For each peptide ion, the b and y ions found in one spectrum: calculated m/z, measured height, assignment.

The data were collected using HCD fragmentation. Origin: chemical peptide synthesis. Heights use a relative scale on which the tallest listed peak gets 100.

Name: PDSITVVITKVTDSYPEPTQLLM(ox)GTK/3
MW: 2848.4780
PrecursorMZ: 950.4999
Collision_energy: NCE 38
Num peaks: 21
147.11 10 y1
213.09 81 b2
248.16 6 y2
300.12 100 b3
305.18 16 y3
413.20 18 b4
452.22 20 y4
502.78 6 y9^2
514.25 18 b5
565.30 15 y5
613.32 18 b6
678.39 10 y6
712.39 11 b7
806.44 6 y7
825.47 4 b8
907.49 5 y8
926.52 2 b9
1004.54 16 y9
1133.59 2 y10
1168.62 3 y21^2
1230.64 10 y11

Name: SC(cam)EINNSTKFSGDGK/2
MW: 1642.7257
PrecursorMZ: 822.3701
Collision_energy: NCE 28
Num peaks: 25
147.11 10 y1
204.13 70 y2
248.07 50 b2
319.16 8 y3
376.18 25 y4
377.11 100 b3
463.21 42 y5
490.20 23 b4
577.78 13 y11^2
604.24 11 b5
610.28 44 y6
634.32 36 y12^2
698.84 36 y13^2
718.28 8 b6
738.38 18 y7
778.85 11 y14^2
839.43 20 y8
926.46 35 y9
1034.46 5 b9
1040.50 36 y10
1154.54 96 y11
1181.53 12 b10
1267.63 30 y12
1396.67 26 y13
1440.61 44 b13

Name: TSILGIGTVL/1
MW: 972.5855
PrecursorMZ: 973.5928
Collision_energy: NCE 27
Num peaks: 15
189.09 4 b2
231.17 10 y2
302.17 37 b3
332.22 4 y3
389.24 7 y4
415.26 22 b4
472.28 100 b5
502.32 21 y5
559.34 37 y6
585.36 74 b6
642.38 23 b7
672.43 30 y7
743.43 27 b8
785.51 5 y8
842.50 17 b9

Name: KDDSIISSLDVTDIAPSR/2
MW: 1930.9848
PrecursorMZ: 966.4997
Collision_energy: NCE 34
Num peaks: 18
175.12 100 y1
244.13 26 b2
359.16 21 b3
359.20 39 y3
430.24 29 y4
446.19 13 b4
543.32 82 y5
559.27 30 b5
672.36 19 b6
759.39 31 b7
858.47 55 y8
902.45 11 y17^2
973.49 42 y9
1074.53 10 b10
1086.58 26 y10
1173.60 50 b11
1260.64 84 y12
1373.73 53 y13

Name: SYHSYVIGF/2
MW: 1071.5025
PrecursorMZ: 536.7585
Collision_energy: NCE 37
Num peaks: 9
166.09 100 y1
223.11 69 y2
251.10 6 b2
336.19 1 y3
388.16 20 b3
475.19 17 b4
638.26 15 b5
737.33 14 b6
850.41 1 b7

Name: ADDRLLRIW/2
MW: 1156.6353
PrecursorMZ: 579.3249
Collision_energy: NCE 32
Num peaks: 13
187.07 1 b2
205.10 9 y1
318.18 2 y2
420.74 8 b7^2
428.78 16 y6^2
458.20 1 b4
474.28 2 y3
477.28 2 b8^2
486.29 100 y7^2
543.81 1 y8^2
587.37 3 y4
684.37 2 b6
700.45 6 y5

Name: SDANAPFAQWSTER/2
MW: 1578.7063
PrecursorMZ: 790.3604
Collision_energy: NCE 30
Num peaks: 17
175.12 4 y1
203.07 8 b2
274.10 6 b3
304.16 2 y2
388.15 8 b4
405.21 2 y3
459.18 16 b5
492.24 7 y4
561.27 17 y9^2
596.79 3 y10^2
678.32 12 y5
806.38 10 y6
877.42 14 y7
1024.48 10 y8
1121.54 100 y9
1192.57 11 y10
1306.62 3 y11

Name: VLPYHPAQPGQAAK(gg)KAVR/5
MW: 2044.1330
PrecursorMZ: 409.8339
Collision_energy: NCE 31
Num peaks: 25
175.12 24 y1
213.16 34 b2
274.19 10 y2
345.22 30 y3
358.23 15 y5^2
380.56 29 y10^3
393.75 19 y6^2
429.27 47 y7^2
453.75 3 b8^2
473.32 43 y4
479.28 3 y13^3
493.30 17 y8^2
521.81 43 y9^2
524.96 3 y14^3
570.34 100 y10^2
610.33 3 b5
611.67 2 y16^3
669.88 3 y12^2
715.46 23 y5
718.41 10 y13^2
786.49 29 y6
857.53 22 y7
985.59 4 y8
1042.61 8 y9
1139.66 6 y10